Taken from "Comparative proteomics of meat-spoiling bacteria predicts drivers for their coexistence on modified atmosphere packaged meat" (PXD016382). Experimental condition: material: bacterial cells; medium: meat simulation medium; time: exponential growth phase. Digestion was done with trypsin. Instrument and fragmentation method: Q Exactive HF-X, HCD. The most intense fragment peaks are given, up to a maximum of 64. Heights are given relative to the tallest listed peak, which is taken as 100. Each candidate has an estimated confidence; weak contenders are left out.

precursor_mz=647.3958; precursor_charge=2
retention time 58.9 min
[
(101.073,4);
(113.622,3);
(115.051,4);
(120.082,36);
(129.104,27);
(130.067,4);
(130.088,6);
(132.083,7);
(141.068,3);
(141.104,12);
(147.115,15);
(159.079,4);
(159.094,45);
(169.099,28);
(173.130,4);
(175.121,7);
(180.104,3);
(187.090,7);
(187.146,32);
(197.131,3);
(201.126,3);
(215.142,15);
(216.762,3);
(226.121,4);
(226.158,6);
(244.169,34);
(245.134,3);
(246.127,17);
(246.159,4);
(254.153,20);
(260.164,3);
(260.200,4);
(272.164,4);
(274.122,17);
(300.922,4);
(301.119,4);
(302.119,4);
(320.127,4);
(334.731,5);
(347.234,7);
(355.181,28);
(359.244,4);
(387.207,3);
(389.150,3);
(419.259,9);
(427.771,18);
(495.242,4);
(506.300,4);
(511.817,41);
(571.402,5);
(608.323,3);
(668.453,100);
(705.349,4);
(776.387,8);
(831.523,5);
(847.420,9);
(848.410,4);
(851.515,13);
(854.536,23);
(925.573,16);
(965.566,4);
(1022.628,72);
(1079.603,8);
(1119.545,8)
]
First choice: GTIPAWPVIIAR
Confidence in the match: near certain, 99%
Elemental formula: C62H100N16O14
Calculated monoisotopic mass: 1292.7605 Da
Termini: one end was not made by the enzyme
Order taken from the database: G1-T2, V8-I9
Annotation: y(1) at 175.121; y(2) at 246.159; y(3) at 359.244; y(5) at 571.402; y(6) at 668.453; y(6)++ at 334.731; y(7) at 854.536; y(7)++ at 427.771; y(8) at 925.573; y(9) at 1022.628; y(9)++ at 511.817; b(2) at 159.079; b(3) at 272.164; y(7)-NH3++ at 419.259; b(2)-H2O at 141.068; b(3)-H2O at 254.153; b(6)-H2O at 608.323; a(3) at 244.169; internal PA-CO at 141.104; internal PA at 169.099; internal TI-CO at 187.146; internal PV at 197.131; internal TI at 215.142; internal PAW at 355.181; immonium W at 159.094